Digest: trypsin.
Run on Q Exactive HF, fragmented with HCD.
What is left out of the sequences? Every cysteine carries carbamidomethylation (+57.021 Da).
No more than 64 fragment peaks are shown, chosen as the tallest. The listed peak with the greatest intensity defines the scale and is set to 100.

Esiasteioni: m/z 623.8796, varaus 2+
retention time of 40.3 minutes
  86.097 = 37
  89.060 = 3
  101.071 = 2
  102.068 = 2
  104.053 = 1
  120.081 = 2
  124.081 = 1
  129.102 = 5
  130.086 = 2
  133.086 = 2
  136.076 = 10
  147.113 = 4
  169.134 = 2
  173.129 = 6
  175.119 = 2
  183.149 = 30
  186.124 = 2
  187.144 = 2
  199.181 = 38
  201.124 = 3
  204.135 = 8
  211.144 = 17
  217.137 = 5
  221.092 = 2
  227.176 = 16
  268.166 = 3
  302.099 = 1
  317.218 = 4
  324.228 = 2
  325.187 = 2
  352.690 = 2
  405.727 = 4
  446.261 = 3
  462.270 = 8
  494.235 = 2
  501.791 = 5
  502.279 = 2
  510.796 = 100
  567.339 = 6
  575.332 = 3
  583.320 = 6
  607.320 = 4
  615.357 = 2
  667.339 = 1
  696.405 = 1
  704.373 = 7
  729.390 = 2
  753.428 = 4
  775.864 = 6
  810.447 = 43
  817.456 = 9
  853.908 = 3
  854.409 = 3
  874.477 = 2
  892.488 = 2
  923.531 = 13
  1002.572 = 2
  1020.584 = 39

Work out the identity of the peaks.
y1 = 147.113 | y2 = 204.135 | y3 = 317.218 | y4 = 446.261 | y5 = 583.320 | y6 = 696.405 | y7 = 753.428 | y8 = 810.447 | y8 2+ = 405.727 | y9 = 923.531 | y9 2+ = 462.270 | y10 = 1020.584 | y10 2+ = 510.796 | y11 2+ = 567.339 | b2 = 227.176 | b3 = 324.228 | y1-H2O = 129.102 | y1-NH3 = 130.086 | y2-H2O = 186.124 | y10-H2O = 1002.572 | y10-H2O 2+ = 501.791 | y10-NH3 2+ = 502.279 | a2 = 199.181 | int(LP-CO) = 183.149 | int(LP) = 211.144 | int(PLG) = 268.166 | int(PLGG) = 325.187 | int(PLGGLH) = 575.332 | imm. L/I = 86.097

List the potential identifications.
ILPLGGLHEIGK 0.99

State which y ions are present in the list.
y1, y2, y3, y4, y5, y6, y7, y8, y9, y10 and y11.

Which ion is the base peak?
The m/z 510.796 peak is y10 2+, meaning the last 10 residues (PLGGLHEIGK), charge 2+.

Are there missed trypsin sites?
It has none.

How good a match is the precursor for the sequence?
m/z (calc) = 623.8795; error = +0.1 ppm.